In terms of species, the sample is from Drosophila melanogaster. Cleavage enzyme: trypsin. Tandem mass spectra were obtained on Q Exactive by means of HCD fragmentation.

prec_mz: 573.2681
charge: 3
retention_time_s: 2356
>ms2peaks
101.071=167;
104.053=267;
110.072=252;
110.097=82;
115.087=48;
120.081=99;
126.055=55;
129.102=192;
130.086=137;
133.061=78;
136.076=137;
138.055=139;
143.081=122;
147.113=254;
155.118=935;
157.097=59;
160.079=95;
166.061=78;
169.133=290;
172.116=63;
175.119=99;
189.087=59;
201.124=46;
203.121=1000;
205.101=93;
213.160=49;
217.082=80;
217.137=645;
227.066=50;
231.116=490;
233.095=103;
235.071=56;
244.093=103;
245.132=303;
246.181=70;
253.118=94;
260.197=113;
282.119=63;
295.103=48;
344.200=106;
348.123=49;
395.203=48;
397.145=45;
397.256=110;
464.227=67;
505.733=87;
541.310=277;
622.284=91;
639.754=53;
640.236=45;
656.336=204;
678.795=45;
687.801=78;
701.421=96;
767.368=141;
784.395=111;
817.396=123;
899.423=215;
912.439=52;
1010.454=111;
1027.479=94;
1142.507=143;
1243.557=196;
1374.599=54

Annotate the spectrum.
- y1 +K, 147.113
- y2 +I, 260.197
- y3 +H, 397.256
- y5 +GS, 541.310
- y6 +D, 656.336
- y7 +Q, 784.395
- y8 +D, 899.423
- y9 +Q, 1027.479
- y10 +D, 1142.507
- y11 +T, 1243.557
- y11 2+, 622.284
- y12 +M, 1374.599
- y12 2+, 687.801
- b2 +VM, 231.116
- b3 +I, 344.200
- y1-H2O, 129.102
- y1-NH3, 130.086
- y7-NH3, 767.368
- y9-NH3, 1010.454
- y9-NH3 2+, 505.733
- y12-H2O 2+, 678.795
- a2, 203.121
- int. TD-CO, 189.087
- int. MT-CO, 205.101
- int. TD, 217.082
- int. MI-CO, 217.137
- int. MT, 233.095
- int. DQ, 244.093
- int. MI, 245.132
- int. GSH, 282.119
- int. MTD, 348.123
- int. GSHI, 395.203
- int. DGSH, 397.145
- Imm-Q, 101.071
- Imm-M, 104.053
- Imm-H, 110.072

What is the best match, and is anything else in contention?
* VMIMTDQDQDGSHIK	0.99

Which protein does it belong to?
DNA topoisomerase 2 (Top2, P15348), residues 516 to 530.

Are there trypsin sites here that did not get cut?
Missed cleavages: none.

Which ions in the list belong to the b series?
b2 and b3.

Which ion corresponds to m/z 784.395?
That's y7 at m/z 784.395, in other words the last 7 residues (QDGSHIK), charge 1+.